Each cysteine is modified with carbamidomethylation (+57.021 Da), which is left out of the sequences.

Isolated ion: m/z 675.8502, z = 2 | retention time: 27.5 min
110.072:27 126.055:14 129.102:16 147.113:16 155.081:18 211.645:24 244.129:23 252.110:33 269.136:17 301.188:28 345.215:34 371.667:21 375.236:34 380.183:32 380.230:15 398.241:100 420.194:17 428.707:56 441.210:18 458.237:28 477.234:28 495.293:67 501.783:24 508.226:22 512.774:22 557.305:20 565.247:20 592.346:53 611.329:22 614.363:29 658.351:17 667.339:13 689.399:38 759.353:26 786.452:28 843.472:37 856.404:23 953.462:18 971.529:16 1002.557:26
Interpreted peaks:
110.072: H immonium
129.102: y_1-H2O
147.113: y_1
155.081: int(GP)
252.110: b_3
301.188: y_3
371.667: b_8-NH3 2+
380.183: b_8 2+
380.230: y_4-H2O
398.241: y_4
420.194: b_9-NH3 2+
428.707: b_9 2+
477.234: b_10 2+
495.293: y_5
508.226: b_5
565.247: b_6
592.346: y_6
667.339: prec-NH3 2+
689.399: y_7
759.353: b_8
786.452: y_8
843.472: y_9
856.404: b_9
953.462: b_10
971.529: y_10
Proposed sequence: GGHQQGPPPPPPGK (prob. 0.99)
Mods: none
Precursor mass error: +1.3 ppm
Explained intensity: 69%
Protein: Salivary acidic proline-rich phosphoprotein 1/2 (PRH1, P02810)
Location: 132-145
Taxon: Homo sapiens
Neutral mass: 1349.686 Da

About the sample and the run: Sample: Homo sapiens. Sample conditions: material: stimulated saliva; extract: LysC and trypsin digest; method: nano-LC C18 reversed phase, Q Exactive HF, top12 DDA HCD. Fragmentation = HCD.